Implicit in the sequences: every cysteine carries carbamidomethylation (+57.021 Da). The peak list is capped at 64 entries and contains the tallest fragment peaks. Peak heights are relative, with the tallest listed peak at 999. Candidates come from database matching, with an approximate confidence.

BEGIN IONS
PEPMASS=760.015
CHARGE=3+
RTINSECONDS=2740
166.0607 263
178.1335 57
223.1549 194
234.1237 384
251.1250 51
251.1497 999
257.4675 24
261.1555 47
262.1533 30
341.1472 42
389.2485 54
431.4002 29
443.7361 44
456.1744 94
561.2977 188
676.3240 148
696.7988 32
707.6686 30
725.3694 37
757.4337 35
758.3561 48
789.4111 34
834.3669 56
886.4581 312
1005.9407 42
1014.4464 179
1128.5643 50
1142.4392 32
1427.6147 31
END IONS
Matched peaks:
a2	223.15
b2	251.15
y2	261.16
internal-PDQ	341.15
y3	389.25
y8^2	443.74
internal-PDQD	456.17
y5	561.30
y6	676.32
b13^2	696.80
y14^2	758.36
y7	789.41
b8	834.37
y8	886.46
y19-17^2	1005.94
y19^2	1014.45
y10	1128.56
y13-17	1427.61
Candidate: LHPDQDGANSDNQPIDGDKNK
Confidence in the match: 99%
Formula: C92H144N30O38; Intensity explained: 73%; Bond coverage: 10 of 20; Order not shown by the fragments: L1-H2, P3-G7, N9-D11, N12-Q13, G17-D18, N20-K21

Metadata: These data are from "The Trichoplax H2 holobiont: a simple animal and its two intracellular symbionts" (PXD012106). organism=Trichoplax sp. H2. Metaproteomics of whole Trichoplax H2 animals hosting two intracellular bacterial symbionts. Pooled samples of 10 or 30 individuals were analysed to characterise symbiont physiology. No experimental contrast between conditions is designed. Proteins were digested with trypsin. Spectra were recorded on Q Exactive using HCD fragmentation.